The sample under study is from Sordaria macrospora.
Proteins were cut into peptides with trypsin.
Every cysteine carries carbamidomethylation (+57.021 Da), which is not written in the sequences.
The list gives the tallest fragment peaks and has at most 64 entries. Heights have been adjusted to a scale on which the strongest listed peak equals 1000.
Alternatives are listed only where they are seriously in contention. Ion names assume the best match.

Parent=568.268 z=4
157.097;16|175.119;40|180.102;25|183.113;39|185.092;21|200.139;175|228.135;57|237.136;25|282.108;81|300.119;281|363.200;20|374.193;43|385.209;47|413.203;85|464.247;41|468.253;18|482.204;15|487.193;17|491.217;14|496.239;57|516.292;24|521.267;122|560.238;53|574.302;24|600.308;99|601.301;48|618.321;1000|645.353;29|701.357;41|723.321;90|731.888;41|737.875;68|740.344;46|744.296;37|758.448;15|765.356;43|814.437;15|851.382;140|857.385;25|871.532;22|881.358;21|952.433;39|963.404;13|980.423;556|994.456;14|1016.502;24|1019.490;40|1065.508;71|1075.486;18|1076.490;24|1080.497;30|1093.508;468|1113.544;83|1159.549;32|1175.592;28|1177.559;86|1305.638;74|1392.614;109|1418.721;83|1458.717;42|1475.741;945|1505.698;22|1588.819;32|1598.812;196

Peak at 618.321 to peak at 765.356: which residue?
Peak-to-peak difference 147.035; matches methionine (M) with oxidation, residue mass 147.035.

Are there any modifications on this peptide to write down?
Yes. Modification(s): oxidation on M14.

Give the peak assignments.
y1 = 175.119, y3 = 363.200, y4 = 464.247, y6 = 618.321, y7 = 765.356, y10 = 1080.497, y11 = 1177.559, b2 = 237.136, b3 = 374.193, b4 = 521.267, b6 = 723.321, b7 = 851.382, b8 = 980.423, b9 = 1093.508, b12 = 1392.614, b13 = 1505.698, y6-H2O = 600.308, y6-NH3 = 601.301, y7-CH4SO = 701.357, y8-CH4SO = 814.437, y10-CH4SO = 1016.502, y11-H2O = 1159.549, b8-NH3 = 963.404, b8-NH3 2+ = 482.204, b9-H2O = 1075.486, b9-NH3 = 1076.490, a8 = 952.433, a9 = 1065.508, int. PS-CO = 157.097, int. PS = 185.092, int. PSD-H2O = 282.108, int. PSD = 300.119, int. IPSD = 413.203, int. HFSD = 487.193, int. PSDLM(+15.99) = 560.238

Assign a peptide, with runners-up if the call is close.
VHHFSDQEIPSDLM(+15.99)PGTTSR
Confidence in the match: secure